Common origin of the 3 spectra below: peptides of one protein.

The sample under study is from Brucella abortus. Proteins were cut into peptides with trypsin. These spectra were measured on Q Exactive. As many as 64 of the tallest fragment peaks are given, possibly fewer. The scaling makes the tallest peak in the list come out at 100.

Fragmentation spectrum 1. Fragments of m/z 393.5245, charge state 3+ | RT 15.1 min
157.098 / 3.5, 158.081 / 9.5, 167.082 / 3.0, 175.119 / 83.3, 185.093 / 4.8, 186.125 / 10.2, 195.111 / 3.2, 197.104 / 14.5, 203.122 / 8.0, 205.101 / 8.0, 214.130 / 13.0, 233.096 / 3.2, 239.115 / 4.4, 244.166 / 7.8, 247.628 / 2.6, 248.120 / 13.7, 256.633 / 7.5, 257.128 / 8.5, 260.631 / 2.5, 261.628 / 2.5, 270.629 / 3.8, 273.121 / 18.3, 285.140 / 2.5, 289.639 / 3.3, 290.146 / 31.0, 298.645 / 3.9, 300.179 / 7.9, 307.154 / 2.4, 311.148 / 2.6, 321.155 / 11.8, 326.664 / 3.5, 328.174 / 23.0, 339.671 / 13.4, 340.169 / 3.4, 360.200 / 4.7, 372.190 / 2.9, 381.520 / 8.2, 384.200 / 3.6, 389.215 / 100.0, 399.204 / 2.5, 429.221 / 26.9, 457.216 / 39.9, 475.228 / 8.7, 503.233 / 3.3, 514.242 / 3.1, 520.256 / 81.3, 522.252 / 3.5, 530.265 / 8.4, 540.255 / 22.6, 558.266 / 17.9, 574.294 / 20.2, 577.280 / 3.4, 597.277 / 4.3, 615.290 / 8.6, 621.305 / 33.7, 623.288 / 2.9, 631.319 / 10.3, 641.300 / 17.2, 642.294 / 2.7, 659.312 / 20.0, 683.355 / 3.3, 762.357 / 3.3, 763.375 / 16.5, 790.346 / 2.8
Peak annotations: y1 175.119, y3++ 195.111, b2-NH3 197.104, internal TM-CO 205.101, b2 214.130, internal TM 233.096, y4++ 260.631, b5-H2O++ 270.629, y2-NH3 273.121, y2 290.146, a3 300.179, b3-NH3 311.148, b6-H2O++ 321.155, b3 328.174, y3-NH3 372.190, y3 389.215, a4 429.221, b4 457.216, y4-NH3 503.233, y4 520.256, a5 530.265, b5-H2O 540.255, b5 558.266, y5 621.305, a6 631.319, b6-H2O 641.300, b6 659.312, a7 762.357, b7 790.346
Interpretation: GRNETTMVDR - secure, 99%

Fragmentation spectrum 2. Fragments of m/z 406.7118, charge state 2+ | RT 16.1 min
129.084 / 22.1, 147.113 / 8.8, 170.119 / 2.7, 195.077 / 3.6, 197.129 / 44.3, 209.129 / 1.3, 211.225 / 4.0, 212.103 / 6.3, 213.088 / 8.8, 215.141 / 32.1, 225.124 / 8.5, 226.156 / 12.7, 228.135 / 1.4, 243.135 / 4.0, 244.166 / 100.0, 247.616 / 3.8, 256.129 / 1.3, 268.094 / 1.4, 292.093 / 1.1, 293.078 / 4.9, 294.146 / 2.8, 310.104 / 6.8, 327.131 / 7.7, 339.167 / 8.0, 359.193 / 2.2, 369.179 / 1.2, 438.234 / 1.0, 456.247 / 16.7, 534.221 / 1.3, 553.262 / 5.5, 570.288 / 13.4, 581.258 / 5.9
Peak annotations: y1 147.113, internal NP 212.103, internal PD 213.088, a2 215.141, b2-H2O 225.124, y2-H2O 226.156, internal IN 228.135, b2 243.135, y2 244.166, internal NPD 327.131, b3-H2O 339.167, y3 359.193, y4-H2O 438.234, y4 456.247, y5-NH3 553.262, y5 570.288
Interpretation: EINPDPK - secure, 99%

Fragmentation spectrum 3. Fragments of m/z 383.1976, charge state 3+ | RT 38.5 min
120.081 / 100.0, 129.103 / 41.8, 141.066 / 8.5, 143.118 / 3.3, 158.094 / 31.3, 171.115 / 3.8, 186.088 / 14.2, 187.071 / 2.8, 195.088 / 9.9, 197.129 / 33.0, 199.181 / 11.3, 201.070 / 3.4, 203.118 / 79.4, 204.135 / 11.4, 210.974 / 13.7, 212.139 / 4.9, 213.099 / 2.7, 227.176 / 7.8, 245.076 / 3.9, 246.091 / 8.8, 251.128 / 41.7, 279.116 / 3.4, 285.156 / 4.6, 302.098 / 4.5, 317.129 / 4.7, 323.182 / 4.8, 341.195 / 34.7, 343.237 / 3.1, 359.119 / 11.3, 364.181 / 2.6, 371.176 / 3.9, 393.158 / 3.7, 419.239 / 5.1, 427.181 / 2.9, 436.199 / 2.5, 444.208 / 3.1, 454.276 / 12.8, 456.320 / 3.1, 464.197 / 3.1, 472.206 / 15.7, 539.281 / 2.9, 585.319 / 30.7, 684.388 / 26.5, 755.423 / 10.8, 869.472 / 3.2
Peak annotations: immonium F 120.081, y1-H2O 129.103, y2 204.135, b2 279.116, internal NAV 285.156, internal MNA 317.129, y3-H2O 323.182, y3 341.195, b3 393.158, a4 436.199, y4 454.276, b4 464.197, y5 585.319, y6 684.388, y7 755.423, y8 869.472
Interpretation: FMNAVMLHGK - secure, 99%

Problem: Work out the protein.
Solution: Small ribosomal subunit protein uS7 (rpsG, Q57CQ4).

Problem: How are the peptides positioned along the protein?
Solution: EINPDPK (11-17), FMNAVMLHGK (26-35), GRNETTMVDR (110-119).

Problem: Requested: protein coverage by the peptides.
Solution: 27 of 156 residues covered (17%).